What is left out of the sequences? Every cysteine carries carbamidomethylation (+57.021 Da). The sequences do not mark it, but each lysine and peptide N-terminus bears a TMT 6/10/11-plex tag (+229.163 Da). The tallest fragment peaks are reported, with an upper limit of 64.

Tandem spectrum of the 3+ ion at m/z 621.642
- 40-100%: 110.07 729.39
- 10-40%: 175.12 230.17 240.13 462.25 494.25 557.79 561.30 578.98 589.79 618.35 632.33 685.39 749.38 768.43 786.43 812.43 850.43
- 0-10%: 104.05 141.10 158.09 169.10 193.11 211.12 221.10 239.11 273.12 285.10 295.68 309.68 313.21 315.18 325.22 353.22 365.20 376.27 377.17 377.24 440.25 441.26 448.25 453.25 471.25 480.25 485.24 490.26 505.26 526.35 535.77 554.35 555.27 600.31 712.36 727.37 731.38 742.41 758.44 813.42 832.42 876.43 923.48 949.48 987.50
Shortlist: {"M[Oxidation]QIMTHM[Oxidation]PAAISDR": 0.99}
Modified residues: oxidation on M1 and oxidation on M7; Monoisotopic mass: 1861.9052 Da; Backbone bonds with an ion: 11 of 13; Observed mass: 1861.904 Da
Peak identities:
- y1, 175.12
- y3, 377.17
- y4, 490.26
- y5, 561.30
- y6, 632.33
- y7, 729.39
- y7^2, 365.20
- y8, 876.43
- b2, 505.26
- b3, 618.35
- b4, 749.38
- b5, 850.43
- b6, 987.50
- b6^2, 494.25
- y1-17, 158.09
- y2-17, 273.12
- y7-17, 712.36
- y8-64, 812.43
- y9-64, 949.48
- b2-64, 441.26
- b3-64, 554.35
- b4-64, 685.39
- b5-64, 786.43
- b5-18, 832.42
- b6-18^2, 485.24
- p-64^3, 600.31
- PA-28 internal, 141.10
- PA internal, 169.10
- TH-28 internal, 211.12
- TH-18 internal, 221.10
- TH internal, 239.11
- PAA internal, 240.13
- HM[Oxidation] internal, 285.10
- PAAI internal, 353.22
- PAAIS internal, 440.25
- PAAISD internal, 555.27
- imm. M, 104.05
- imm. H, 110.07
- whole tag, 230.17

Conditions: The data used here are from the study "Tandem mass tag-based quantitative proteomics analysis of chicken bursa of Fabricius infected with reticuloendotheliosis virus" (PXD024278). The sample material stems from Gallus gallus. Conditions of this sample: strain: specific-pathogen-free chicken; material: bursa of Fabricius; fraction: 8. The sample was digested using trypsin. Setup: Q Exactive Plus, HCD.